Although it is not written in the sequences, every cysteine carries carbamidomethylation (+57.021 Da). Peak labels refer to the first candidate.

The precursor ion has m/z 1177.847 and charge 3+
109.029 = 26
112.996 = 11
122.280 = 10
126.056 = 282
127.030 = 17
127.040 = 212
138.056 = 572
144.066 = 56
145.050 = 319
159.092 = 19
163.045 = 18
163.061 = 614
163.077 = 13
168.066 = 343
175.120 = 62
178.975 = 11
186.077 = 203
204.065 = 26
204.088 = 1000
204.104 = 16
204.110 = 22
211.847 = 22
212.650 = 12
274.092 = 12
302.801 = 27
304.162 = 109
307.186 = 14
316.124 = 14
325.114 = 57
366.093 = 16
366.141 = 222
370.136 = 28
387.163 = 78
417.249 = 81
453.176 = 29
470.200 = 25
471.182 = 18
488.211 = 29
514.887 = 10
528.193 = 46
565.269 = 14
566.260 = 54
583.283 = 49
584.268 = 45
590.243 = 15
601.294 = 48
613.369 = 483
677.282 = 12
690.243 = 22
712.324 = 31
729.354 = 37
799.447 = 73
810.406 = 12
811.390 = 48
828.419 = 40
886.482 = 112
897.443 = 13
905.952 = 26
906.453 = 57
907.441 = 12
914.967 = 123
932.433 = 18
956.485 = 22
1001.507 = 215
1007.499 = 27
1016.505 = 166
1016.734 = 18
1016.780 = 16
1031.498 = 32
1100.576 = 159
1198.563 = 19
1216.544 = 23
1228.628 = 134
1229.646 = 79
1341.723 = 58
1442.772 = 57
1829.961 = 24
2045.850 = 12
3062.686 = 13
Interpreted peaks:
- 138.056: HexNAc fragment
- 144.066: HexNAc fragment
- 159.092: Imm-W
- 168.066: HexNAc-2H2O
- 175.120: y1
- 186.077: HexNAc-H2O
- 204.088: HexNAc
- 304.162: y2
- 307.186: y5++
- 316.124: b4
- 366.141: HexHexNAc
- 370.136: b5-NH3
- 387.163: b5
- 417.249: y3
- 470.200: b6-H2O
- 471.182: b6-NH3
- 488.211: b6
- 528.193: Hex2HexNAc
- 583.283: b7-H2O
- 584.268: b7-NH3
- 601.294: b7
- 613.369: y5
- 712.324: b8-NH3
- 729.354: b8
- 799.447: y6
- 810.406: b9-H2O
- 811.390: b9-NH3
- 828.419: b9
- 886.482: y7
- 914.967: Y0++
- 1001.507: y8
- 1016.505: Y1++
- 1100.576: y9
- 1198.563: b12-H2O
- 1228.628: y10
- 1341.723: y11
- 1442.772: y12
Leading candidate: SGGNATLQVDSWPVIER carrying about 1703 Da of N-glycan of unsettled composition (0.90)

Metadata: Organisms in this study: Mus musculus and Rattus norvegicus. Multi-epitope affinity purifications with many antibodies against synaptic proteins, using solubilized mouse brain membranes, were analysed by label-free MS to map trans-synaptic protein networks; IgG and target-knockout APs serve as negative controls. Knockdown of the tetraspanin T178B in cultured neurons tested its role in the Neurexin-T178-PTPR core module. The digestion used trypsin. Spectra were acquired by HCD fragmentation.